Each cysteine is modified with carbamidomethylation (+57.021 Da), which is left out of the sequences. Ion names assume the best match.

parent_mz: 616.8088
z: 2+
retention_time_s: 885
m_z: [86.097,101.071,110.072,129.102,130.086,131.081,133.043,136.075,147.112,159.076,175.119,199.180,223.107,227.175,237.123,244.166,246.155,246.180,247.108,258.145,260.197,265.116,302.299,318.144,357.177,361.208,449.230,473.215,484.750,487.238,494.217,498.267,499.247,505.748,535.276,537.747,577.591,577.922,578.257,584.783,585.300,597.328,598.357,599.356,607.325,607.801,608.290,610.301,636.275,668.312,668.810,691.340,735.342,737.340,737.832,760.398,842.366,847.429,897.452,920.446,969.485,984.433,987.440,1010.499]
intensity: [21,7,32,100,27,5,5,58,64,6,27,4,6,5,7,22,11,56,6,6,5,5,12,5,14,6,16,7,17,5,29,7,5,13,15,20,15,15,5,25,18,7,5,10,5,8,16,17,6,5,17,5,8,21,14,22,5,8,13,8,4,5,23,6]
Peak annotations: imm(H) 110.07; y1-H2O 129.10; y1-NH3 130.09; imm(Y) 136.08; y1 147.11; a2 237.12; y2 246.18; b2-H2O 247.11; b2 265.12; b3-H2O 318.14; y3 361.21; y7^2 449.23; b4 473.22; y8^2 484.75; b8^2 494.22; y4 498.27; y9^2 535.28; y5 597.33; precursor-H2O^2 607.80; precursor-NH3^2 608.29; b5 636.28; b6 735.34; y6 760.40; y7 897.45; b8 987.44
Top candidate: YTAHYVHDVK, very high, 99%
Modifications: none | Mass error: +3.6 ppm | Backbone bonds with an ion: 9 of 9 | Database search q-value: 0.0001 | Neutral mass: 1231.603 Da | Residues whose order the peaks leave open: none

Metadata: Proteins were cut into peptides with trypsin.